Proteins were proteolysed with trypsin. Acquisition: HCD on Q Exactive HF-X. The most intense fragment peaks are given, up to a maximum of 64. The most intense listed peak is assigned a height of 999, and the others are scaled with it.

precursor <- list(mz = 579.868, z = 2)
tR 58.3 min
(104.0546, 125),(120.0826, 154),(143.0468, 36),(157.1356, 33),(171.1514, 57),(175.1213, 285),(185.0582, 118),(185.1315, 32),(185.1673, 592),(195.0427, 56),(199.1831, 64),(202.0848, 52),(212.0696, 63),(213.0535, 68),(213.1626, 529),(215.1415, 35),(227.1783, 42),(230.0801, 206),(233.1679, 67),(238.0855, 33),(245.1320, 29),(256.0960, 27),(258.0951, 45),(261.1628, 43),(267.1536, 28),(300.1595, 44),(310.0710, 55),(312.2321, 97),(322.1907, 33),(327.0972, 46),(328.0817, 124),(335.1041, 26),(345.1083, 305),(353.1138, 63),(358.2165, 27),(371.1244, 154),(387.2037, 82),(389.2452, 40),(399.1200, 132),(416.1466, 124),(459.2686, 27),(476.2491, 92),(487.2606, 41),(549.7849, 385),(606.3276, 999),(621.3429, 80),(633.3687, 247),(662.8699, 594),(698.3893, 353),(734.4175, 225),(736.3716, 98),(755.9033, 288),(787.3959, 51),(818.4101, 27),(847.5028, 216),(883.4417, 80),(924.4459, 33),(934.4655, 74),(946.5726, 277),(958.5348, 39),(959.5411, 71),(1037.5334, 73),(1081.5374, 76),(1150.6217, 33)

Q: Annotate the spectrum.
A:
a2 185.1673
b2 213.1626
y8 946.5726
y5 633.3687
y6 734.4175
y7 847.5028
imm(F) 120.0826
b3 312.2321
internal-PFLE 487.2606
y3 389.2452
internal-ITPF 459.2686
internal-PFL 358.2165

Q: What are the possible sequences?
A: VLVITPFLEK 99%

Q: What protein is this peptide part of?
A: SNF2 helicase associated domain-containing protein (RAK27_05720, A0AAW9JRB4, Carnobacterium maltaromaticum), residues 22 to 31.

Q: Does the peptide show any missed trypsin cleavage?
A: No site was missed.

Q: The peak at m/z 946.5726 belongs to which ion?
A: For m/z 946.5726, the assignment is y8: the last 8 residues (VITPFLEK), charge 1+.